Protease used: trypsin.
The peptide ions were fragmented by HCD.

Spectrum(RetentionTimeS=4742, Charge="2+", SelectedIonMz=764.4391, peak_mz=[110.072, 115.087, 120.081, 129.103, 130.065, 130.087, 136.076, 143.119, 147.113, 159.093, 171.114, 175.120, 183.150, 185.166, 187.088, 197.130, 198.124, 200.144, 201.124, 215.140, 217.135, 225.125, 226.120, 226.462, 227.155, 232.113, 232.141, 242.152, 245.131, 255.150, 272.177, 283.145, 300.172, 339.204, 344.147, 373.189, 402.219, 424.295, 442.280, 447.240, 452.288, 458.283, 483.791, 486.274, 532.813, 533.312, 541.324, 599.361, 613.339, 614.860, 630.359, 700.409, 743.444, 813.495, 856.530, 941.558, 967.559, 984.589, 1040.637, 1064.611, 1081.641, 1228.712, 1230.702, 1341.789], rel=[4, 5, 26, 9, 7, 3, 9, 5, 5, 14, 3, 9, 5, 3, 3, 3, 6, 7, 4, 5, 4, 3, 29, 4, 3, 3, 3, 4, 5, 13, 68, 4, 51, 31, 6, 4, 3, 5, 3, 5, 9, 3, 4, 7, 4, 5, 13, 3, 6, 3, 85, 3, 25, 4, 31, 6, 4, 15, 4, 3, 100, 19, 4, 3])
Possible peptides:
1) WLFPQLIPSLSAR - 0.99
Molecular formula: C74H114N18O17
Theoretical neutral mass: 1526.8609 Da
Mass error: +1.8 ppm
Intensity explained: 79%
Bonds covered: 9 of 12
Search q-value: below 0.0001
Neutral mass: 1526.864 Da
Labelled peaks:
mz,ion
120.081,immonium F
159.093,immonium W
175.120,y1
198.124,int(PQ-CO)
201.124,int(SL)
217.135,int(FP-CO)
226.120,int(PQ)
242.152,int(QL)
245.131,int(FP)
272.177,a2
300.172,b2
339.204,int(PQL)
373.189,int(FPQ)
447.240,b3
452.288,int(PQLI)
483.791,y9-H2O^2
486.274,int(LFPQ)
532.813,y10-NH3^2
533.312,y5
541.324,y10^2
613.339,y6-NH3
614.860,y11^2
630.359,y6
743.444,y7
856.530,y8
967.559,y9-NH3
984.589,y9
1081.641,y10
1228.712,y11
1341.789,y12